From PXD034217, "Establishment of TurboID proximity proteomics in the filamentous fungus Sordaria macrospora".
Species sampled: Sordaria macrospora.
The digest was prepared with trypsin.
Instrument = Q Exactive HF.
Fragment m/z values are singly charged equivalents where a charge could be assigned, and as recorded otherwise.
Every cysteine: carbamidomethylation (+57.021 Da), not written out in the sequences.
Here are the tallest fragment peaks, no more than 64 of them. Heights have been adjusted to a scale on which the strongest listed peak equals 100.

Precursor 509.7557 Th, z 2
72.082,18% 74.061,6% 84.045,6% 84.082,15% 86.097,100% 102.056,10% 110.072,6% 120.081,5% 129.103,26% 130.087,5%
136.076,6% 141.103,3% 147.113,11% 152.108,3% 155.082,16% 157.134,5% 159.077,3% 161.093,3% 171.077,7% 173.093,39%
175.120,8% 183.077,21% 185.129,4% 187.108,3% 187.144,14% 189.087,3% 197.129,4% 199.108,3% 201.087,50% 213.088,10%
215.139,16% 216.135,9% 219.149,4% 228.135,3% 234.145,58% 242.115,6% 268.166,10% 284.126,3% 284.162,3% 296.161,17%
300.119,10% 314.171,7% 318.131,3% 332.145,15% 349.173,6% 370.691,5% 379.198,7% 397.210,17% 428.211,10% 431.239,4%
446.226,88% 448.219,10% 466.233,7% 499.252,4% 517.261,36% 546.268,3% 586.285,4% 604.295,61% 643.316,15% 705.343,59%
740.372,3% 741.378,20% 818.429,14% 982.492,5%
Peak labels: 86.097 = imm L/I | 446.226 = y4 | 604.295 = y6 | 705.343 = y7 | 234.145 = y2 | 201.087 = b2 | 173.093 = a2 | 517.261 = y5 | 129.103 = y1-H2O | 183.077 = b2-H2O | 296.161 = b3-H2O | 397.210 = b4-H2O | 215.139 = LT internal | 84.082 = imm K-NH3 | 332.145 = y3-NH3 | 187.144 = LT-CO internal | 818.429 = y8 | 147.113 = y1 | 300.119 = PDS internal | 213.088 = PD internal | 428.211 = y4-H2O | 102.056 = a1 | 216.135 = y2-H2O | 314.171 = b3 | 171.077 = TS-H2O internal | 74.061 = imm T | 84.045 = imm E-H2O | 349.173 = y3 | 130.087 = y1-NH3 | 157.134 = AL-CO internal | 185.129 = AL internal | 499.252 = y5-H2O | 197.129 = LT-H2O internal | 586.285 = y6-H2O | 189.087 = TS internal | 161.093 = TS-CO internal | 284.126 = APD internal | 159.077 = SA internal
Putative peptide: EALTSAPDSK (confidence 99%)
Chemical formula: C42H71N11O18 | Theoretical neutral mass: 1017.4979 Da | Precursor error: -1.0 ppm | Bonds covered: 8 of 9